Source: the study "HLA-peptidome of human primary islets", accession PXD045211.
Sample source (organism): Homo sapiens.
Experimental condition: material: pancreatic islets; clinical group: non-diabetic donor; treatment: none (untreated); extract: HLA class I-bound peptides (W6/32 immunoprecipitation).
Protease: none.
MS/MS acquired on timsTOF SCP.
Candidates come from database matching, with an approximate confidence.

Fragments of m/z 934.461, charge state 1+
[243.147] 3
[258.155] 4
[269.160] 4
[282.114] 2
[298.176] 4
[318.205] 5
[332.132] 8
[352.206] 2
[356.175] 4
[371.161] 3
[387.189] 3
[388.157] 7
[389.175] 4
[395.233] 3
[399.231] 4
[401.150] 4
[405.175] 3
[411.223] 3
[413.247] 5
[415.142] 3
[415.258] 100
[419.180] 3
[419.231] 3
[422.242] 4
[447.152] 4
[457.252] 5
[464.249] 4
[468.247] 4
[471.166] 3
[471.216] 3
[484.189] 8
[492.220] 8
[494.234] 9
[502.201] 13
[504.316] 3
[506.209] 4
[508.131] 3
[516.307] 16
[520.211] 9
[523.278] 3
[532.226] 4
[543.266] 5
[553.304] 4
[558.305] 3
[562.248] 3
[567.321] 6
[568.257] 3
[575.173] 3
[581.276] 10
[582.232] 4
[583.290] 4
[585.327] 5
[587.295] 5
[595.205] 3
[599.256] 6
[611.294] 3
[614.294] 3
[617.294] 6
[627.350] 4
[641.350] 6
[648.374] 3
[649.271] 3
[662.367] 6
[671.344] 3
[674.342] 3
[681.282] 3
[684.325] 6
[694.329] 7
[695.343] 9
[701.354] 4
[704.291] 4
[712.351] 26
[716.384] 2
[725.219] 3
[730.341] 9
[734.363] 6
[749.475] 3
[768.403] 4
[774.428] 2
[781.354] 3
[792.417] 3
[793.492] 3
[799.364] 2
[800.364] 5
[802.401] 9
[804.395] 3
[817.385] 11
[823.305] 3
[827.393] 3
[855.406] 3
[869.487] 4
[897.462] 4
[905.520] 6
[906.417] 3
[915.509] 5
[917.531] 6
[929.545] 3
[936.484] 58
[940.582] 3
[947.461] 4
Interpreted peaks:
y3 +LSV 318.205
y4 +P 415.258
y5 +T 516.307
b3 +AEM 332.132
b5 +ST 520.211
b7 +PL 730.341
b8 +S 817.385
y6-H2O 585.327
b4-H2O 401.150
b5-H2O 502.201
b6-H2O 599.256
b8-H2O 799.364
a5 492.220
int(PLS) 298.176
int(STPL) 399.231
Proposed peptide: AEMSTPLSV, probability 0.99
Mods: none
Chemical formula: C39H67N9O15S
Bonds covered: 6 of 8
Precursor neutral mass: 933.454 Da